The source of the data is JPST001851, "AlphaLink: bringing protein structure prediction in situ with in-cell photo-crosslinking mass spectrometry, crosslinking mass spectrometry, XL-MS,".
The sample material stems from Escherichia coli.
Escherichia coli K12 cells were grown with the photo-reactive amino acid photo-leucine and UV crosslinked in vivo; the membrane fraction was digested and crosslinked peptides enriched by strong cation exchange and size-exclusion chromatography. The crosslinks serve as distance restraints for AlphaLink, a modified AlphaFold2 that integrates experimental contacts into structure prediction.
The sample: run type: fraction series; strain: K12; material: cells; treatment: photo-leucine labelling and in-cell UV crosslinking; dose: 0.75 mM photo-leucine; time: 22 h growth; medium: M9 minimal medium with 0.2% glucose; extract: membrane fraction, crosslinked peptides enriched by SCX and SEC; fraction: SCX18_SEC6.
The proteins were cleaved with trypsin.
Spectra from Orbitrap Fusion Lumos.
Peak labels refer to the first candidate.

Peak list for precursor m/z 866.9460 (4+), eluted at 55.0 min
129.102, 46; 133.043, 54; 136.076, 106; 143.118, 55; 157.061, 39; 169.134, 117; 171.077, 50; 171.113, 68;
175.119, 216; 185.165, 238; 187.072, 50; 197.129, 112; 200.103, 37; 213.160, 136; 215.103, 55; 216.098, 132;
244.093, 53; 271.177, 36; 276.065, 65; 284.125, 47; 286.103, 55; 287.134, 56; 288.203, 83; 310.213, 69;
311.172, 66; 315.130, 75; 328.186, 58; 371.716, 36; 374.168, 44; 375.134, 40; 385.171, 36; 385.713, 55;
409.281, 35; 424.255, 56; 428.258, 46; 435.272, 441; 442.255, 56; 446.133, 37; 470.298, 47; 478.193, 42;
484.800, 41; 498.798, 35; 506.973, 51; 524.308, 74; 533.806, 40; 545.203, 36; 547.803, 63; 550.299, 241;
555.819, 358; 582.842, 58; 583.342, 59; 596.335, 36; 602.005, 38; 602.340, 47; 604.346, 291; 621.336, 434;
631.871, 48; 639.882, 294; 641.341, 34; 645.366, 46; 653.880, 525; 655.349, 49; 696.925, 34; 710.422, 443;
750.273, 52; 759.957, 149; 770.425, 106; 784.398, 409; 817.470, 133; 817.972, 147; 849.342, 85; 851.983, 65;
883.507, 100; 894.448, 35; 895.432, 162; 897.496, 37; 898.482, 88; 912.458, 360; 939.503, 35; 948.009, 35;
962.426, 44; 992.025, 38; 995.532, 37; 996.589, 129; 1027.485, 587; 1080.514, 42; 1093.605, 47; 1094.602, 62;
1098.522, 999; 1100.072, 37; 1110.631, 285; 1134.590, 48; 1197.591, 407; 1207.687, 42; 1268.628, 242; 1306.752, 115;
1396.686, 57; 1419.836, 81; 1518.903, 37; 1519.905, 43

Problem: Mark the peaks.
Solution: y(1) +R at 175.119; y(2) +L at 288.203; y(3) +F at 435.272; y(4) +D at 550.299; y(5) +A at 621.336; y(5)(2+) at 311.172; y(6) +Y at 784.398; y(7) +Q at 912.458; y(8) +D at 1027.485; y(9) +A at 1098.522; y(10) +V at 1197.591; y(11) +A at 1268.628; y(12) +Q at 1396.686; b(2) +LV at 213.160; b(4) +KE at 470.298; b(6) +YH at 770.425; b(6)(2+) at 385.713; b(7) +L at 883.507; b(7)(2+) at 442.255; b(8) +L at 996.589; b(8)(2+) at 498.798; b(9) +N at 1110.631; b(9)(2+) at 555.819; b(10) +P at 1207.687; b(10)(2+) at 604.346; b(11) +V at 1306.752; b(11)(2+) at 653.880; b(12) +I at 1419.836; b(12)(2+) at 710.422; b(13) +V at 1518.903; b(13)(2+) at 759.957; b(13)(3+) at 506.973; b(14)(2+) +D at 817.470; b(16)(2+) +C[Carbamidomethyl]T at 948.009; b(20)(2+) at 1134.590; y(2)-NH3 at 271.177; y(7)-NH3 at 895.432; y(9)-H2O at 1080.514; b(9)-NH3 at 1093.605; b(11)-NH3(2+) at 645.366; b(16)-NH3(2+) at 939.503; a(2) at 185.165; internal AV-CO at 143.118; internal PV-CO at 169.134; internal AV at 171.113; internal AD at 187.072; internal PV at 197.129; internal QA at 200.103; internal VD at 215.103; internal SQ at 216.098; internal DQ at 244.093; internal DC[Carbamidomethyl] at 276.065; internal SQA at 287.134; internal PVI at 310.213; internal ADQ at 315.130; internal IVD at 328.186; internal SSQA at 374.168; internal VDC[Carbamidomethyl] at 375.134; internal PVIV at 409.281; internal LNPV at 424.255; internal ADQY at 478.193; internal PVIVD at 524.308; imm(C(cam)) at 133.043; imm(Y) at 136.076; b(14)(2+) 13C at 817.972; b(9)-NH3 13C at 1094.602; b(13) 13C at 1519.905

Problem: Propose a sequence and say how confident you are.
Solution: LVKEYHLLNPVIVDC[Carbamidomethyl]TSSQAVADQYADFLR
ID confidence: 0.99
Next best: nothing close